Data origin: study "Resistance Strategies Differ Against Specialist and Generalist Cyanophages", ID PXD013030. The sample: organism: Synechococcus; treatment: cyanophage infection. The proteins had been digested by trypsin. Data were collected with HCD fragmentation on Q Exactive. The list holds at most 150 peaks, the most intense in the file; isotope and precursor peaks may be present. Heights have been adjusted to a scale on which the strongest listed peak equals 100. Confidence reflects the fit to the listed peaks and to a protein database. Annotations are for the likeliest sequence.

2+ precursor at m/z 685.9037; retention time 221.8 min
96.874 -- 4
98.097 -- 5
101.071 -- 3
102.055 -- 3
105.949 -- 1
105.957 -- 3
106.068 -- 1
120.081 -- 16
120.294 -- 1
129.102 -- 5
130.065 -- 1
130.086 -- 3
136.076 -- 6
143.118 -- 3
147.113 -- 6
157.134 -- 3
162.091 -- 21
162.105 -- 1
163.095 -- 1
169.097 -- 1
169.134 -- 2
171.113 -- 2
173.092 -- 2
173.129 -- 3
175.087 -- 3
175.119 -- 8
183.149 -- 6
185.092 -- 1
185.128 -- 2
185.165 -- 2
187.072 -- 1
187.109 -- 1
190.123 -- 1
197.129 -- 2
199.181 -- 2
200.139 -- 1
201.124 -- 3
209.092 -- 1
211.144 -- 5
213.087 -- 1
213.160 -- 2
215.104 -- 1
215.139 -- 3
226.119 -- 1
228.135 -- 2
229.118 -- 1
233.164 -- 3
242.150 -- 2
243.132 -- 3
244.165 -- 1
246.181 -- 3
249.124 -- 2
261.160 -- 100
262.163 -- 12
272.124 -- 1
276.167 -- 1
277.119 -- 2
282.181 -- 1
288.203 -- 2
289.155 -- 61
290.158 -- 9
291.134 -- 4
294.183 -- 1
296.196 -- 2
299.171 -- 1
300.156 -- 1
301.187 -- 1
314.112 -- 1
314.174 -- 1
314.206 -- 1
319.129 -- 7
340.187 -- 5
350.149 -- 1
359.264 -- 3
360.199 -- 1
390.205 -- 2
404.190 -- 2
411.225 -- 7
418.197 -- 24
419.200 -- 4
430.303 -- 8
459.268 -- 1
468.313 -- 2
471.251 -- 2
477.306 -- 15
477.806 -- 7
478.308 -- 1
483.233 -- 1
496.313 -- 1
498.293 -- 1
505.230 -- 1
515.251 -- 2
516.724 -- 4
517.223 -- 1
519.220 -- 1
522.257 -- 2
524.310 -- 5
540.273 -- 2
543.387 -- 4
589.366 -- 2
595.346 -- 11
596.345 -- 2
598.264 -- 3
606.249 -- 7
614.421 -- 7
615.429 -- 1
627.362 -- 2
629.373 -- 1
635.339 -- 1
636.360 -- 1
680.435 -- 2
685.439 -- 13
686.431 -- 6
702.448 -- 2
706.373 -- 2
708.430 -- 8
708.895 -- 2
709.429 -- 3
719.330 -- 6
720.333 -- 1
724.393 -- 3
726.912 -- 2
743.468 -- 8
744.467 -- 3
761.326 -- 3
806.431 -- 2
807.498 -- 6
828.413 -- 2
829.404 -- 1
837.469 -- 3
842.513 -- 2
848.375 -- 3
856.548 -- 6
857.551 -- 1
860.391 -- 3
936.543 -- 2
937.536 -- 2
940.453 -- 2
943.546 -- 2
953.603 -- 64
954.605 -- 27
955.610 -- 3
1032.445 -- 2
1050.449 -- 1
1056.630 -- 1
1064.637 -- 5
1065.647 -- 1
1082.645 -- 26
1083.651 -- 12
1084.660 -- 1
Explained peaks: 147.11: y1 | 246.18: y2 | 359.26: y3 | 430.30: y4 | 543.39: y5 | 614.42: y6 | 743.47: y7 | 856.55: y8 | 953.60: y9 | 477.31: y9^2 | 1082.65: y10 | 289.16: b2 | 418.20: b3 | 515.25: b4 | 828.41: b7 | 129.10: y1-H2O | 130.09: y1-NH3 | 1064.64: y10-H2O | 98.10: a1 | 261.16: a2 | 390.21: a3 | 157.13: internal-AI-CO | 183.15: internal-PL-CO | 185.13: internal-AI | 185.17: internal-LV-CO | 211.14: internal-PL | 213.16: internal-LV | 215.14: internal-LE-CO | 243.13: internal-LE | 314.17: internal-LEA | 340.19: internal-EPL | 411.23: internal-PLEA | 524.31: internal-PLEAI | 595.35: internal-PLEAIA | 102.06: imm. E | 136.08: imm. Y | 262.16: a2 13C | 290.16: b2 13C | 419.20: b3 13C | 477.81: y9^2 13C | 478.31: y9^2 13C2 | 596.35: internal-PLEAIA 13C | 615.43: y6 13C | 744.47: y7 13C | 857.55: y8 13C | 954.61: y9 13C | 955.61: y9 13C2 | 1065.65: y10-H2O 13C | 1083.65: y10 13C | 1084.66: y10 13C2
Potential peptides:
  (+26.02)-VYEPLEAIALVK, favoured, 75%
Precursor neutral mass: 1369.793 Da